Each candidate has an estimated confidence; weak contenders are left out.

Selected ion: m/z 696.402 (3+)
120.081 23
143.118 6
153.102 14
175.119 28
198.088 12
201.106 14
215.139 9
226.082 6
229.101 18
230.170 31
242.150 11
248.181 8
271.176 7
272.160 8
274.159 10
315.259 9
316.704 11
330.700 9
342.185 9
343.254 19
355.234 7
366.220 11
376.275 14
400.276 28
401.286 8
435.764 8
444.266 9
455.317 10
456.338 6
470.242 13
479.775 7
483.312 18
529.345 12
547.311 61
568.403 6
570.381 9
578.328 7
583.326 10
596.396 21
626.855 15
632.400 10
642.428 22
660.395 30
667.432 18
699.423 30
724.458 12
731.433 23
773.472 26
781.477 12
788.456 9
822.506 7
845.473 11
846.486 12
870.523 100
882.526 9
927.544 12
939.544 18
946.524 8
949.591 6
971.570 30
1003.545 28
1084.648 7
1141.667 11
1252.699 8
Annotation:
175.12: y1
201.11: int. PM-CO
215.14: int. IT
229.10: int. PM
230.17: whole tag
242.15: int. LQ
271.18: y2-NH3
272.16: int. TGI
315.26: a1
342.19: int. PML
343.25: b1
355.23: int. LQL
400.28: b2
401.29: y3
435.76: y7(2+)
470.24: int. PMLQ
483.31: b3-CH4SO
529.35: y4
547.31: b3
583.33: int. PMLQL
596.40: b4-CH4SO
632.40: a4
642.43: y5
660.40: b4
667.43: b5-CH4SO
724.46: b6-CH4SO
731.43: b5
773.47: y6
781.48: b7-CH4SO
788.46: b6
845.47: b7
870.52: y7
882.53: b8-CH4SO
939.54: b9-CH4SO
946.52: b8
971.57: y8
1003.55: b9
1084.65: y9
1141.67: y10
Likeliest peptide: (tmt)-LGM(ox)IAGGTGITPMLQLIR 0.99
Modified residues: a TMT 6/10/11-plex tag on the N-terminus and oxidation on M3
Bonds covered: 16 of 17
Observed mass: 2086.184 Da
Residues whose order the peaks leave open: none

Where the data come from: organism=Homo sapiens. The sample: material: lung tissue; clinical group: never-smoker lung adenocarcinoma without EGFR or ALK alteration; extract: tryptic peptides, high-pH reversed-phase fraction, global proteome; fraction: 2. Digestion protease: trypsin. Setup: Q Exactive, HCD.